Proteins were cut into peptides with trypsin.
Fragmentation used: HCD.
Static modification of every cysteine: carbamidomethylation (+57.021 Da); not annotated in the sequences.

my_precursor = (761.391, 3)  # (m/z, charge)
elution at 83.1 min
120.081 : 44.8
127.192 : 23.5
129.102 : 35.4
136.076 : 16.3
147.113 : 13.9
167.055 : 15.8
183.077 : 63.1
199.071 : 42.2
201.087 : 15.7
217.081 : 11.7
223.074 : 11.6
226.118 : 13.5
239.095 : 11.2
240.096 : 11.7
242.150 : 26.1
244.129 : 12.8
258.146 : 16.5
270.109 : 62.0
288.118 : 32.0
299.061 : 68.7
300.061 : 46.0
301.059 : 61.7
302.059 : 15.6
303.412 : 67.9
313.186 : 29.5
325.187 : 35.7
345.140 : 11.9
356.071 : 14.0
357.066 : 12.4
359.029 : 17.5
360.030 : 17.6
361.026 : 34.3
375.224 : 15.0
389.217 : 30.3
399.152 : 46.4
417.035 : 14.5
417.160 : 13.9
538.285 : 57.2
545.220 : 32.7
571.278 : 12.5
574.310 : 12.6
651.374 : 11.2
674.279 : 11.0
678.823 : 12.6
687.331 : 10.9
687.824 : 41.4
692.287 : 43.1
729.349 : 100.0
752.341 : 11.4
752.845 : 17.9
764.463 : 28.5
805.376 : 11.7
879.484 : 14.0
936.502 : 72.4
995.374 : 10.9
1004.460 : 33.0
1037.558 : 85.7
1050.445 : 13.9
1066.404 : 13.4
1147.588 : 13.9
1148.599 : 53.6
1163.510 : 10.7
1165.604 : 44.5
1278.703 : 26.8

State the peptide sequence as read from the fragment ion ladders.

Converting the precursor at m/z 761.391 (3+) to neutral mass gives 2281.151 Da.

Series: y; read from: C-terminus; start: water plus a proton (19.018):
y1 147.113: +128.095 = K
y3 375.224: +228.111 = a gap, perhaps D + L/I, or E + V, or M + P
y4 538.285: +163.061 = Y
y5 651.374: +113.089 = L/I
y6 764.463: +113.089 = L/I
y7 879.484: +115.021 = D
y8 936.502: +57.018 = G
y9 1037.558: +101.056 = T
y10 1165.604: +128.046 = Q
y11 1278.703: +113.099 = L/I
The whole peptide (MH+) lies 1003.46 above the last y ion, matching residues left unassigned

b ions read from the N-terminal end; the starting point is a proton (1.007):
b2 201.087: +200.080 = a gap, perhaps A + E
b3 288.118: +87.031 = S
b4 417.160: +129.042 = E
b5 545.220: +128.060 = Q
b6 692.287: +147.067 = F
b7 805.376: +113.089 = L/I
b9 1004.460: +199.084 = a gap, perhaps A + Q

Reading, N- to C-terminus: [200.080]SEQFL[199.084]LQTGDLLY[228.111]K (unresolved stretches are given as masses). Any L could be I.

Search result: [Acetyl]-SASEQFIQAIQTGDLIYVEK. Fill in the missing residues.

200.080: [Acetyl]-SA, 200.080 by calculation
199.084: QA, 199.096 by calculation
228.111: VE, 228.111 by calculation
Calculated mass 2281.148 Da; observed 2281.151 Da.

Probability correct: 99%
Labelled peaks:
ion	m/z
Imm-F	120.081
y1-H2O	129.102
Imm-Y	136.076
y1	147.113
b2-H2O	183.077
int(SE-H2O)	199.071
b2	201.087
int(SE)	217.081
int(IQ)	242.150
y2-H2O	258.146
b3-H2O	270.109
b3	288.118
int(IQA)	313.186
int(SEQ)	345.140
y3	375.224
int(QFI)	389.217
b4-H2O	399.152
b4	417.160
y4	538.285
b5	545.220
y10-H2O 2+	574.310
y5	651.374
b6-H2O	674.279
b6	692.287
y6	764.463
b7	805.376
y7	879.484
y8	936.502
b9	1004.460
y9	1037.558
y10-H2O	1147.588
y10-NH3	1148.599
y10	1165.604
y11	1278.703